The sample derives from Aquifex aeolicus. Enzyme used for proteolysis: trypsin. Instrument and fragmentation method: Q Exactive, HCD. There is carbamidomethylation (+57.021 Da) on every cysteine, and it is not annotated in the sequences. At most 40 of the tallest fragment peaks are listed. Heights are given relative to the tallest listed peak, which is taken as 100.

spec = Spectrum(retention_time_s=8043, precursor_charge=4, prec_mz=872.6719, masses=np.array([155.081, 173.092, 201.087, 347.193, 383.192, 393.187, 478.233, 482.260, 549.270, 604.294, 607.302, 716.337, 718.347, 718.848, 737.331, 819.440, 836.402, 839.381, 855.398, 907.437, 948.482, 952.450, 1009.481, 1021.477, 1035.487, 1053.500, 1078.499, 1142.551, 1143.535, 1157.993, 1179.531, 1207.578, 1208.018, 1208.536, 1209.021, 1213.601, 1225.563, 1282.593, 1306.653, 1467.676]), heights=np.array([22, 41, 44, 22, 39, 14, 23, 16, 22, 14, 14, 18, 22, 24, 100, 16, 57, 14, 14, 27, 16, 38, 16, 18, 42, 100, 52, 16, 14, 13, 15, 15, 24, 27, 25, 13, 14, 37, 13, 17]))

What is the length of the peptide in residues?
Number of residues: 35.

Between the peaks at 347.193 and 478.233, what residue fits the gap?
A difference of 131.040 is observed; it matches methionine (M), residue mass 131.040.

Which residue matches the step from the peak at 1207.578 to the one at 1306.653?
Spacing 99.075 -> valine (V), residue mass 99.068.

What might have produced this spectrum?
TPGHPEYGLTPGVEVTTGNLGQGFGNAVGMAMAEK [near certain, 99%]

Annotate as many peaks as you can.
347.193 [y(3)] | 478.233 [y(4)] | 549.270 [y(5)] | 737.331 [y(7)] | 836.402 [y(8)] | 907.437 [y(9)] | 1021.477 [y(10)] | 1078.499 [y(11)] | 1225.563 [y(12)] | 1282.593 [y(13)] | 1467.676 [y(15)] | 393.187 [b(4)] | 952.450 [b(9)] | 1053.500 [b(10)] | 1207.578 [b(12)] | 604.294 [b(12)^2] | 1306.653 [b(13)] | 718.347 [b(14)^2] | 1208.536 [y(12)-NH3] | 1035.487 [b(10)-H2O] | 155.081 [internal PG] | 173.092 [internal AE-CO] | 201.087 [internal AE] | 383.192 [internal PGVE] | 482.260 [internal PGVEV] | 718.848 [b(14)^2 iso1]

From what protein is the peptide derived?
Transketolase (tkt, O67642), residues 127 to 161.

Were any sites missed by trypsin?
Missed sites: 0.

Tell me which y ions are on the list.
y3, y4, y5, y7, y8, y9, y10, y11, y12, y13 and y15.

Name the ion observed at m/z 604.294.
Assignment for m/z 604.294: b(12)^2, i.e. the first 12 residues (TPGHPEYGLTPG), charge 2+.